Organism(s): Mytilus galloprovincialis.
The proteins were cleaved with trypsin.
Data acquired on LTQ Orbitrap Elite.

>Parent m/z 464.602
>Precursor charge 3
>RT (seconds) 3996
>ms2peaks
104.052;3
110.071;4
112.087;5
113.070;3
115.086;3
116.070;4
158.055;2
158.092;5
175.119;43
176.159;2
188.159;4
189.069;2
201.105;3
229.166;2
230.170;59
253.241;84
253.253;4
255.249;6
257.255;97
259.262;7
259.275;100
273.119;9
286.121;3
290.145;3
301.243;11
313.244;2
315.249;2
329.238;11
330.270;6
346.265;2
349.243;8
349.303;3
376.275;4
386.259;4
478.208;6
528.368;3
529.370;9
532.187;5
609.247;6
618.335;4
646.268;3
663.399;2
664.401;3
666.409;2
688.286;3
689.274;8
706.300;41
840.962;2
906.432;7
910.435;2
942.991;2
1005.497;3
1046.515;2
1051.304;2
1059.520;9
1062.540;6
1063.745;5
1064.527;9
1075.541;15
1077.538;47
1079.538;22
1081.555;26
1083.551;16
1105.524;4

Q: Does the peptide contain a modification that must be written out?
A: Yes, the peptide carries a TMT 6/10/11-plex tag on the N-terminus and a TMT 6/10/11-plex tag on K2.

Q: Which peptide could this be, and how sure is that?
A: (tmt)-VK(tmt)PMGMDR
Confidence: very high

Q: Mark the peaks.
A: 230.170 tag ion, 175.119 y1, 706.300 y6, 329.238 b1, 301.243 a1, 273.119 y2-NH3, 689.274 y6-NH3, 478.208 y4, 609.247 y5, 158.092 y1-NH3, 112.087 imm R-NH3, 104.052 imm M, 290.145 y2, 688.286 y6-H2O

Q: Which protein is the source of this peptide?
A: Transgelin (MGAL_10B011673, A0A8B6E9J1), residues 5 to 12; the same sequence is also encoded elsewhere (other genes: 1).